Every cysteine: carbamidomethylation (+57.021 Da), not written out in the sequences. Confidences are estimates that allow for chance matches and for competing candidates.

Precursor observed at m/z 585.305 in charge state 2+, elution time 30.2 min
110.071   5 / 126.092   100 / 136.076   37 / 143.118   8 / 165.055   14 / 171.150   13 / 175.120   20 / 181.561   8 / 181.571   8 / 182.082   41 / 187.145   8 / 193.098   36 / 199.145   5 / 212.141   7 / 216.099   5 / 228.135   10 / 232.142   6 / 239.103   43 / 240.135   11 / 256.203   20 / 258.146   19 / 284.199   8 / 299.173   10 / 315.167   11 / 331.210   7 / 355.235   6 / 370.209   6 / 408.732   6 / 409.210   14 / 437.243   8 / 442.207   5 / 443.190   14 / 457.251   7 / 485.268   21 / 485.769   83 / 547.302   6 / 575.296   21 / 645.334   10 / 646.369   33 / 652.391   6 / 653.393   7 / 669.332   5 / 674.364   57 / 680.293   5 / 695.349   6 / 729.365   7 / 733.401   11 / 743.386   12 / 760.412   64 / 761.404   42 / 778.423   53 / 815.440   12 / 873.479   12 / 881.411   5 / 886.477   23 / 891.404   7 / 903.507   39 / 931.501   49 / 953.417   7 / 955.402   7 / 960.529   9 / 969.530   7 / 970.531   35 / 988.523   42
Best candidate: RPASYVSK(ac)GY 0.99
Molecular formula: C53H80N14O16
Intensity explained: 47%
Bond coverage: 5 of 9
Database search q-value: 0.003
Termini: one end was not made by the enzyme
Assignments:
126.092,K(ac)-17 immonium
674.364,b6
931.501,b8
239.103,y2
988.523,b9
761.404,b7
182.082,y1
903.507,a8
136.076,Y immonium
646.369,a6
575.296,b5
409.210,y3
743.386,b7-18
315.167,internal SK(ac)G
733.401,a7
960.529,a9
143.118,K(ac) immonium
457.251,b8-18(2+)
547.302,a5

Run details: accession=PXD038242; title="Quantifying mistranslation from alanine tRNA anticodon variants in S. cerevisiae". Sample source (organism): Saccharomyces cerevisiae. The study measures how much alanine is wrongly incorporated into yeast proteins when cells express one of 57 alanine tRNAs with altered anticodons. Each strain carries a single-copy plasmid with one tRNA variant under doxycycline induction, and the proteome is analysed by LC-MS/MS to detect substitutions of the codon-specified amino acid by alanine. Conditions of this sample: material: cells; medium: medium lacking leucine and uracil. Protease: trypsin. Note that the data were acquired on Orbitrap Eclipse with HCD fragmentation.